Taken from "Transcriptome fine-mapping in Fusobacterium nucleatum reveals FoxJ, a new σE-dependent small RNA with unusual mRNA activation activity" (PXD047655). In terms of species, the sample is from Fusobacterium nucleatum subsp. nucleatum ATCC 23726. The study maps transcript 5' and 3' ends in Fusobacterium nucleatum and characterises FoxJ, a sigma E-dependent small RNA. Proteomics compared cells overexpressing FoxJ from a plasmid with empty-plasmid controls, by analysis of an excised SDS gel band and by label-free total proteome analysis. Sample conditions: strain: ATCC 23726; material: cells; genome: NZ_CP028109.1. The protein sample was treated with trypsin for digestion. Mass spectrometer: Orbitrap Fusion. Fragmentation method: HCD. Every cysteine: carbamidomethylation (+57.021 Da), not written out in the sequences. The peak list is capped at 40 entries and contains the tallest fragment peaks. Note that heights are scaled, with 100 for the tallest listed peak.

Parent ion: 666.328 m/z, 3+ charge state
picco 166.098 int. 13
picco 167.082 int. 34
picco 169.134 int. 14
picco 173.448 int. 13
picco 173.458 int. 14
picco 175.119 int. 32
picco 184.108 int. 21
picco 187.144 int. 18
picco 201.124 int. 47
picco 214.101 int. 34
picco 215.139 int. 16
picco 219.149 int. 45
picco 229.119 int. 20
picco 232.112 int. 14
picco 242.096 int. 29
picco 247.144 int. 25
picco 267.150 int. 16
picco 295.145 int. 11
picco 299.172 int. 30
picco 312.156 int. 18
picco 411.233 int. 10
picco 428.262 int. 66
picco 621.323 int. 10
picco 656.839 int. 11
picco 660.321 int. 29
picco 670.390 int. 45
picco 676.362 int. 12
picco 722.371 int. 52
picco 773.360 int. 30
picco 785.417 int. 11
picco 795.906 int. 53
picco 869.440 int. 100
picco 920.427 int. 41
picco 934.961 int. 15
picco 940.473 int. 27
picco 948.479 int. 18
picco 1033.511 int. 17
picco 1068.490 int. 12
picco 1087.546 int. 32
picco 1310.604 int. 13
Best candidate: QMFFNPQRYDLEPVGR
Certainty: almost certain, 99%
Modifications: none | Formula: C90H133N25O25S | Monoisotopic mass: 1995.9625 Da | Backbone bonds with an ion: 9 of 15 | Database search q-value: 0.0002 | Observed mass: 1995.962 Da
Peaks accounted for: 175.119 is y1, 428.262 is y4, 670.390 is y6, 785.417 is y7, 948.479 is y8, 722.371 is y12^2+, 795.906 is y13^2+, 869.440 is y14^2+, 934.961 is y15^2+, 411.233 is y4-NH3, 1087.546 is y9-NH3, 656.839 is y11-NH3^2+, 242.096 is b2-H2O, 232.112 is a2, 660.321 is p-H2O^3+, 201.124 is int. DL-CO, 229.119 is int. DL, 267.150 is int. FF-CO, 295.145 is int. FF